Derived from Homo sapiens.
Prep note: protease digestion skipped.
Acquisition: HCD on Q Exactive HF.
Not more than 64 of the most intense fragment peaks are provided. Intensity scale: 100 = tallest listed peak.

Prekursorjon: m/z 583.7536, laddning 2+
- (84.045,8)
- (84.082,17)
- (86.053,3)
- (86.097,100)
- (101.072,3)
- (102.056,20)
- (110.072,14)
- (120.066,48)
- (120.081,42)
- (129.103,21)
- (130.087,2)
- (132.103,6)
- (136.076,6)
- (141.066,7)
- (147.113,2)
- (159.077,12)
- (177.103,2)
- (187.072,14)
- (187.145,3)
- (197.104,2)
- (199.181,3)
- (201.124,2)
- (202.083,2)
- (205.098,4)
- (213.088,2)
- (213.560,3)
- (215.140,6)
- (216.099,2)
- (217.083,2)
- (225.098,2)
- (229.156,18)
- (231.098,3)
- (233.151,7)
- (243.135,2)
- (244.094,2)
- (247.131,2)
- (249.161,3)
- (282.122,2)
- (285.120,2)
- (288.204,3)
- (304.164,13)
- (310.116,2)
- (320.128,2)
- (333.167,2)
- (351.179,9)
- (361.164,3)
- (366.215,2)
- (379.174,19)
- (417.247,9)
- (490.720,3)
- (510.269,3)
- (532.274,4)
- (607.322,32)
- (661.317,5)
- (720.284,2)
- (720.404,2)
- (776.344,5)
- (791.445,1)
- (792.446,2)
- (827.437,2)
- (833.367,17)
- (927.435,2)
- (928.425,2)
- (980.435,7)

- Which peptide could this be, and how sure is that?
  GEFGDEDERL 0.99

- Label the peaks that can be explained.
  imm. E-H2O 84.045, imm. L/I 86.097, imm. E 102.056, imm. F 120.081, y1 132.103, a2 159.077, int. FG-CO 177.103, b2 187.072, int. FG 205.098, y2 288.204, y3 417.247, y8 2+ 490.720, y4 532.274, y5 661.317, y6 776.344, y7 833.367, y8 980.435

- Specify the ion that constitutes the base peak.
  Peak at m/z 86.097, assigned imm. L/I: the immonium ion of leucine or isoleucine.

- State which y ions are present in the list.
  y1, y2, y3, y4, y5, y6, y7 and y8.

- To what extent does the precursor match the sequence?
  The error is +3.3 ppm, given a calculated m/z of 583.7516.